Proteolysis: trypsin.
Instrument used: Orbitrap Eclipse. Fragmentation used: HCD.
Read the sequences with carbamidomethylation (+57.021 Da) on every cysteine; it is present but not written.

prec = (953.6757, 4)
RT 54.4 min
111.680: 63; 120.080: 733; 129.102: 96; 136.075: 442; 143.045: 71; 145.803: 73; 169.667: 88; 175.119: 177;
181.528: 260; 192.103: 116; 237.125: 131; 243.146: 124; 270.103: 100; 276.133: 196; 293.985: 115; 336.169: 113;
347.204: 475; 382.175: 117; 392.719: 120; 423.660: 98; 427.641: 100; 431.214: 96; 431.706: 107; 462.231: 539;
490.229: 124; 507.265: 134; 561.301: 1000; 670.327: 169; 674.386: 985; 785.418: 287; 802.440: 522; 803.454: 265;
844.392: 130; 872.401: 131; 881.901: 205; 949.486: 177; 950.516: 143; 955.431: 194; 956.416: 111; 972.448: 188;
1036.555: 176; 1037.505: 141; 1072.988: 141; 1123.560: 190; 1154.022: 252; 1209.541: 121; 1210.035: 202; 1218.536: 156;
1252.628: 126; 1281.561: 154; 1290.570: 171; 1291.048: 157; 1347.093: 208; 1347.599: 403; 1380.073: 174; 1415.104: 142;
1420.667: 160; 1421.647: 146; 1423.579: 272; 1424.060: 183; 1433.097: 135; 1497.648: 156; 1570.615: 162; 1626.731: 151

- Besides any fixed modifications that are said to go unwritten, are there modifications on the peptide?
  Negative.

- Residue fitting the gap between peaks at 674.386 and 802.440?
  The two peaks differ by 128.054; this matches glutamine (Q), residue mass 128.059.

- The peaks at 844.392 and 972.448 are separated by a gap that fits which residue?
  The two peaks differ by 128.056; this matches glutamine (Q), residue mass 128.059.

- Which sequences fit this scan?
  YTNKYSSQFGGGSQYAYFHEEDESSFQLVDTAR
Posterior probability: 99%

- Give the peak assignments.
  561.301 -> y5, 674.386 -> y6, 120.080 -> imm(F), 462.231 -> y4, 802.440 -> y7, 347.204 -> y3, 136.075 -> imm(Y), 1347.599 -> y24²⁺ iso1, 785.418 -> y7-NH3, 1423.579 -> b25-NH3²⁺, 1154.022 -> y19²⁺, 1347.093 -> y24²⁺, 881.901 -> y15²⁺, 1210.035 -> y20-NH3²⁺ iso1, 276.133 -> int(QF), 955.431 -> y16²⁺, 1123.560 -> y10, 972.448 -> b8, 175.119 -> y1, 1036.555 -> y9, 1380.073 -> b24-NH3²⁺, 1290.570 -> b12, 670.327 -> b5, 1281.561 -> y22-NH3²⁺, 507.265 -> b4, 237.125 -> a2, 844.392 -> b7, 1252.628 -> y11, 490.229 -> b4-NH3, 243.146 -> int(NK), 1209.541 -> y20-NH3²⁺, 392.719 -> y7-H2O²⁺, 382.175 -> int(AYF)

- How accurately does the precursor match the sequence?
  A theoretical m/z of 953.6750 puts the error at +0.7 ppm.

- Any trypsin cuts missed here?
  1 in total, after K4.